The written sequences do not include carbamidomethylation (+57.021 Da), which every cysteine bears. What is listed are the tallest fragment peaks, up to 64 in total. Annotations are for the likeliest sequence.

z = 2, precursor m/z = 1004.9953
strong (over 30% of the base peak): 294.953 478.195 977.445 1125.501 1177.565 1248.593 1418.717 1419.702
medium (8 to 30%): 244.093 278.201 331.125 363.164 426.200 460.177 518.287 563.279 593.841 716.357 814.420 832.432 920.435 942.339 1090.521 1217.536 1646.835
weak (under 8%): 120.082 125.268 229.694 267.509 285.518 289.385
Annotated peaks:
518.287  y4
920.435  y8
977.445  y9
1090.521  y10
1177.565  y11
1248.593  y12
1418.717  y14
1646.835  y16
363.164  b3
478.195  b4
832.432  b8
460.177  b4-18
814.420  b8-18
244.093  QD internal
331.125  SQD internal
120.082  F immonium
Peptide candidates: {"FSQDIGLASLGASDEEIEK": "high, 99%"}
Mods: none
Explained intensity: 69%
Backbone bonds with an ion: 9 of 18
Protein match: Tyrosine 3-monooxygenase (TH, P07101)
Organism: Homo sapiens
Measured neutral mass: 2007.976 Da
Residues the ladder does not order: F1-Q3, G6-L7, A12-E15, E16-K19

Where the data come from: Taxonomy: Homo sapiens. Fragmentation technique: HCD.